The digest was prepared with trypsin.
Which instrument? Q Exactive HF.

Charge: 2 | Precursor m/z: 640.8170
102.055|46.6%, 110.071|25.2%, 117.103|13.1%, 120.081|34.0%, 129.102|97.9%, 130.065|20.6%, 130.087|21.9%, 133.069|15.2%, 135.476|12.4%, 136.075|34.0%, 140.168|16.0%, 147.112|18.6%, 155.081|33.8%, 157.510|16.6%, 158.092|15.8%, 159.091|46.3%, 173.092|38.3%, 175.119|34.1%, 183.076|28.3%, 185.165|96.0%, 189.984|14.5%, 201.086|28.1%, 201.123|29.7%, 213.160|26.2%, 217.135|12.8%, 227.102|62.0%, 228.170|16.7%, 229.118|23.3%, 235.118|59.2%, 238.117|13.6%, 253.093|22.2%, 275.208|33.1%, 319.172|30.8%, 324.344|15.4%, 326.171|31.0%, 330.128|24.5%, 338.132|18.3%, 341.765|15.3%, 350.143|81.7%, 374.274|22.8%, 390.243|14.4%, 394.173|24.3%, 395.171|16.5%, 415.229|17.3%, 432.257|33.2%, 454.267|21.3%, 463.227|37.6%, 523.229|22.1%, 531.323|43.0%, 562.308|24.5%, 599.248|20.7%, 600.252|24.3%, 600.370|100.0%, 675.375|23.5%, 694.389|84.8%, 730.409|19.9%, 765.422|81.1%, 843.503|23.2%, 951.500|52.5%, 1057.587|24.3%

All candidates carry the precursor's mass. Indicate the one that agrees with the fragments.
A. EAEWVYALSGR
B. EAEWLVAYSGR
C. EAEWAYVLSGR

Option C. Counting the matched b and y ions gives 7 for A, 6 for B and 9 for C.

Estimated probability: 0.99
Peaks accounted for:
| m/z | ion |
|---|---|
| 175.12 | y1 |
| 319.17 | y3 |
| 432.26 | y4 |
| 531.32 | y5 |
| 694.39 | y6 |
| 765.42 | y7 |
| 951.50 | y8 |
| 201.09 | b2 |
| 330.13 | b3 |
| 158.09 | y1-17 |
| 415.23 | y4-17 |
| 183.08 | b2-18 |
| 102.06 | a1 |
| 173.09 | a2 |
| 136.08 | Imm-Y |
| 159.09 | Imm-W |